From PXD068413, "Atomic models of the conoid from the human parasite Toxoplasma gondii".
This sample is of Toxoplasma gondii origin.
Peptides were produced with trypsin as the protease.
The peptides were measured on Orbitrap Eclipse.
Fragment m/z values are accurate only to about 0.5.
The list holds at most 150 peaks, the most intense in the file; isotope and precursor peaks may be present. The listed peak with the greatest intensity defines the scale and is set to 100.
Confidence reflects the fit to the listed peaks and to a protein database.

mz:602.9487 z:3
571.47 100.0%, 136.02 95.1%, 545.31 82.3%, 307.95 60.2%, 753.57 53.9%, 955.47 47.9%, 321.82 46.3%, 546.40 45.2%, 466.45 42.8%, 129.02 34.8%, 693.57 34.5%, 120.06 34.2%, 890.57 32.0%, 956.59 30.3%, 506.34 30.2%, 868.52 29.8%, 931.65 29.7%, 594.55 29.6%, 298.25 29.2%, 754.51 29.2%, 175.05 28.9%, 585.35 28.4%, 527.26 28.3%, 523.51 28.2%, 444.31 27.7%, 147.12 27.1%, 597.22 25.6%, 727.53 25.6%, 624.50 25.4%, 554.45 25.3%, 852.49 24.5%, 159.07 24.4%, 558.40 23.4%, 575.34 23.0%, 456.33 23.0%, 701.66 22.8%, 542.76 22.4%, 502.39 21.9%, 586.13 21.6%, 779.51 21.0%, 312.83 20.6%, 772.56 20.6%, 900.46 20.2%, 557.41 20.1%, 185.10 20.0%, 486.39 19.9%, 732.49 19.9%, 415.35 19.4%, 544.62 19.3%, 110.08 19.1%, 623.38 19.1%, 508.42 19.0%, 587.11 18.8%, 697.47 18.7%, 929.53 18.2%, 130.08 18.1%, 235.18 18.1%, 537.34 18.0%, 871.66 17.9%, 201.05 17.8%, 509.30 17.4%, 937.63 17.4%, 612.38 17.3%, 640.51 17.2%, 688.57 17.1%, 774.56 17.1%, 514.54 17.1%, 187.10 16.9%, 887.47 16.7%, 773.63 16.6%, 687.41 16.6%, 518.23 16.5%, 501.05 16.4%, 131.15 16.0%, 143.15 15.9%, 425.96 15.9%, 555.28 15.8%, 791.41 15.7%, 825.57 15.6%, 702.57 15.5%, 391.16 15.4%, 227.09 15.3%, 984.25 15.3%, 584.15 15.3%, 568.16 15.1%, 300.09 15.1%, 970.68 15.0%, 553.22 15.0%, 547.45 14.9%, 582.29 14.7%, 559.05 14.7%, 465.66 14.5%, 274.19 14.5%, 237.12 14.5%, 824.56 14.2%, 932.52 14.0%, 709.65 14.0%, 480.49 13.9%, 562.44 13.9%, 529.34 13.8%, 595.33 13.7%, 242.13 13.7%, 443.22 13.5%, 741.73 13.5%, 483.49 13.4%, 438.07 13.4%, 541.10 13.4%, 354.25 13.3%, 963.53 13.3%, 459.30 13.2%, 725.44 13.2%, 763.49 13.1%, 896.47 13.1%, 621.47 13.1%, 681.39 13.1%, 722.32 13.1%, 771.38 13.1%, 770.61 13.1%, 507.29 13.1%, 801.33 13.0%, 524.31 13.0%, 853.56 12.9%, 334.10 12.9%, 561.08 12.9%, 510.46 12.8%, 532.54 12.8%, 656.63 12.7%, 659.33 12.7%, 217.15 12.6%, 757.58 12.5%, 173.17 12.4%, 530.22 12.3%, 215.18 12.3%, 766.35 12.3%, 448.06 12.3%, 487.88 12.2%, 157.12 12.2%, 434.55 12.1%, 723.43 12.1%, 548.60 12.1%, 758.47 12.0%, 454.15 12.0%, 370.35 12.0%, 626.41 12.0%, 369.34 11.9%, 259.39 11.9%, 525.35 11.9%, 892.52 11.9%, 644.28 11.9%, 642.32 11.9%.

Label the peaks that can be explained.
y1 +K at 147.12 | y4 +DGF at 466.45 | y5 +A at 537.34 | y6 +S at 624.50 | y7 +E at 753.57 | y8 +D at 868.52 | y9 +S at 955.47 | b4 at 545.31 | b5^2+ +P at 321.82 | b7 +PI at 852.49 | b14^2+ at 757.58 | immonium F at 120.06 | immonium W at 159.07 | y7 iso1 at 754.51 | b7 iso1 at 853.56 | y9 iso1 at 956.59

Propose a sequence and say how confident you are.
RWDSPPISDESADGFK
Reliability: 0.99

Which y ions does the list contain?
y1, y4, y5, y6, y7, y8 and y9.

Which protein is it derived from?
Endonuclease IV APN (TGME49_288680, S8EZS4), residues 417 to 432.

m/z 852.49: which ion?
m/z 852.49 represents b7, namely the first 7 residues (RWDSPPI), charge 1+.

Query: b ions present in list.
b4, b5, b7 and b14.